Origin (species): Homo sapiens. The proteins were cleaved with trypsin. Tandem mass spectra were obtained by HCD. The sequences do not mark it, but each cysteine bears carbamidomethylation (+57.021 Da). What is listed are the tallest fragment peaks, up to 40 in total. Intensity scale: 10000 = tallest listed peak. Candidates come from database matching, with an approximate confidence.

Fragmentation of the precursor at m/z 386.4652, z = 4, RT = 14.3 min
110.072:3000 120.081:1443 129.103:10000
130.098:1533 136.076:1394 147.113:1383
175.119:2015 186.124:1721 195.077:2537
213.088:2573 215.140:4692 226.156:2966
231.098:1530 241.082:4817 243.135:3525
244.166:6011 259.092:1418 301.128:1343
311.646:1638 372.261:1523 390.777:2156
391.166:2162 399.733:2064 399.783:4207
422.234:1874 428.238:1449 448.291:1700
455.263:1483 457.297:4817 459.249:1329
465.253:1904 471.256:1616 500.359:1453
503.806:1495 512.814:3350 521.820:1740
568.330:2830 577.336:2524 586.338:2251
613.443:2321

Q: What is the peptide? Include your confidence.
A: LEEEEDGKLKKPK
Conf.: 0.99
Other possibilities: none in contention

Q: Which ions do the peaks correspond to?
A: 147.113 y(1) +K, 244.166 y(2) +P, 372.261 y(3) +K, 500.359 y(4) +K, 613.443 y(5) +L, 399.783 y(7)^2 +GK, 457.297 y(8)^2 +D, 521.820 y(9)^2 +E, 586.338 y(10)^2 +E, 243.135 b(2) +LE, 129.103 y(1)-18, 226.156 y(2)-18, 448.291 y(8)-18^2, 512.814 y(9)-18^2, 577.336 y(10)-18^2, 215.140 a(2), 186.124 internal GK, 231.098 internal EE-28, 241.082 internal EE-18, 259.092 internal EE

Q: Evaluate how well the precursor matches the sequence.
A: The mass error is +1.0 ppm, as the calculated m/z is 386.4648.

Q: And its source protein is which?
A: DNA topoisomerase 1 (TOP1, P11387), residues 165 to 177.

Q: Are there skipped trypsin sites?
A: No cut occurred after K8 and K10, so the count is 2.

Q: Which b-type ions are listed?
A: b2.